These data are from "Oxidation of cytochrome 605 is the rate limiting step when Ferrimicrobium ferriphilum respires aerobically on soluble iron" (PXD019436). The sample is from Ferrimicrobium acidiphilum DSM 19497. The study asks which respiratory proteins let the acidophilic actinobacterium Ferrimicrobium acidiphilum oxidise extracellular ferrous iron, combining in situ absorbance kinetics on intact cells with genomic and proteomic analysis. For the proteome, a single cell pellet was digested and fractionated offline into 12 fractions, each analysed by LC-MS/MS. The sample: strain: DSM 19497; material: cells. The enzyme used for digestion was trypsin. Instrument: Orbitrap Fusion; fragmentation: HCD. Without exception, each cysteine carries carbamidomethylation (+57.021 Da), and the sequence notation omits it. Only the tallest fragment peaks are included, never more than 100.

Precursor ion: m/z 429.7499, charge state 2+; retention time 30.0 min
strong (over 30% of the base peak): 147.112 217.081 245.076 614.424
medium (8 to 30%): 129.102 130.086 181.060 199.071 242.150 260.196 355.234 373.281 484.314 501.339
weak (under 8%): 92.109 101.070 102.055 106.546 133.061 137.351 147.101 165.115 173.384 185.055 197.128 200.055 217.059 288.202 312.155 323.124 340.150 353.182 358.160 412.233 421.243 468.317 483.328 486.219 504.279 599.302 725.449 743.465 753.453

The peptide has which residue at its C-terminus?
Lysine, written K.

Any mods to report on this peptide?
Negative.

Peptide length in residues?
It contains 7 residues.

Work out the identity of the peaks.
y(1) (147.112) | y(2) (260.196) | y(3) (373.281) | y(4) (501.339) | y(5) (614.424) | y(6) (743.465) | b(2) (245.076) | b(3) (358.160) | b(4) (486.219) | b(5) (599.302) | y(1)-H2O (129.102) | y(1)-NH3 (130.086) | y(4)-H2O (483.328) | y(4)-NH3 (484.314) | y(6)-H2O (725.449) | b(3)-H2O (340.150) | a(2) (217.081) | internal-LQ (242.150) | internal-LQL (355.234) | internal-LQLI (468.317) | Q immonium (101.070) | E immonium (102.055)

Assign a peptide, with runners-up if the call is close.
{"DELQLIK": "99%"}

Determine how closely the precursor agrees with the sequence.
Calculated m/z: 429.7502; error: -0.7 ppm.

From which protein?
Glycerol kinase (glpK2, A0A0D8FQZ6), residues 316 to 322.

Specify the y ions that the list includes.
y1, y2, y3, y4, y5 and y6.

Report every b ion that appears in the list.
b2, b3, b4 and b5.